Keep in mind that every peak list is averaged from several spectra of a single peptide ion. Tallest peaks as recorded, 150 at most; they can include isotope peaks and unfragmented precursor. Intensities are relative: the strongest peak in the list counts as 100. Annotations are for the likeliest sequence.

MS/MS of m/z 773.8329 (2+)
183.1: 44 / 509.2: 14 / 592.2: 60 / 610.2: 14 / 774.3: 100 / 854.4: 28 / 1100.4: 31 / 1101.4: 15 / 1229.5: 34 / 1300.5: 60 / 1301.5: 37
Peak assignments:
- y6, 592.2
- y8 +YV, 854.4
- y10 +DM, 1100.4
- y11 +E, 1229.5
- y12 +A, 1300.5
- y10 M+1, 1101.4
- y12 M+1, 1301.5
Top candidate: M[Oxidation]VAEDMYVMAADGK
Estimated confidence: 0.90
Other possibilities: nothing close
Mods: oxidation on M1 | Theoretical neutral mass: 1545.6513 Da | Intensity explained: 61% | Backbone bonds with an ion: 5 of 13 | Source protein: Probable bifunctional methylthioribulose-1-phosphate dehydratase/enolase-phosphatase E1 (B4G0F3) | Residues: 81-94

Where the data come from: The sample derives from Zea mays. The fragments were produced by HCD. Fragment m/z values are accurate only to about 0.5.